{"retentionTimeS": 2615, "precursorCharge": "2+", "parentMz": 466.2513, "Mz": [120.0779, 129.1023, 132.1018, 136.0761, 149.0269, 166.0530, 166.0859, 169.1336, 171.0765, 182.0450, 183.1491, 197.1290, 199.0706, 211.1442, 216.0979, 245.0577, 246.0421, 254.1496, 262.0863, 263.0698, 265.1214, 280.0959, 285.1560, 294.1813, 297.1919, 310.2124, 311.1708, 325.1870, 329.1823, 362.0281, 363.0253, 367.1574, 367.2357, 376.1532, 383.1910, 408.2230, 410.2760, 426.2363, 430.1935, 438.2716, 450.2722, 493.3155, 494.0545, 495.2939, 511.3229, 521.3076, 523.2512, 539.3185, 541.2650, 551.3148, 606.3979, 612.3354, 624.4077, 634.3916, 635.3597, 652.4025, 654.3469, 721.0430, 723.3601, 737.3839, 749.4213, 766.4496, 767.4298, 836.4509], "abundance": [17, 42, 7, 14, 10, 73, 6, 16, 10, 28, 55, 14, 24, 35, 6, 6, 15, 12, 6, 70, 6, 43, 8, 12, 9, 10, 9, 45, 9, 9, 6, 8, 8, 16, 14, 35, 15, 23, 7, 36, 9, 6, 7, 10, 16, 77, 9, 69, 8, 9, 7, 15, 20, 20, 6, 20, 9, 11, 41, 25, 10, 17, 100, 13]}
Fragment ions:
166.05 y1 +M[Oxidation]
280.10 y2 +N
211.14 b2 +LP
310.21 b3 +V
367.24 b4 +G
438.27 b5 +A
539.32 b6 +T
652.40 b7 +I
766.45 b8 +N
216.10 y2-CH4SO
262.09 y2-H2O
263.07 y2-NH3
329.18 y3-CH4SO
376.15 y3-NH3
521.31 b6-H2O
634.39 b7-H2O
749.42 b8-NH3
183.15 a2
410.28 a5
511.32 a6
624.41 a7
169.13 internal PV-CO
197.13 internal PV
254.15 internal PVG
325.19 internal PVGA
426.24 internal PVGAT
Interpretation: LPVGATINM[Oxidation]
Conf.: almost certain
Runners-up: n/a
PTMs: oxidation on M9
Chemical formula: C40H70N10O13S
Calculated mass: 930.4845 Da
Precursor error: +3.9 ppm
Matched intensity: 56%
Cleavages seen: 7 of 8
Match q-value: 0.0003
Residues the ladder does not order: L1-P2

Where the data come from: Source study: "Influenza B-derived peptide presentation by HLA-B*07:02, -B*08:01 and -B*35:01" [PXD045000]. Source species: Homo sapiens. Sample details: strain: C1R.B*35:01; material: B-lymphoblastoid cells; genotype: transfected with HLA-B*35:01; treatment: uninfected; extract: HLA class I peptides immunopurified with W6/32 antibody; fraction: pool 8. Protease treatment was omitted before the peptides were measured. Spectrometer: Q Exactive.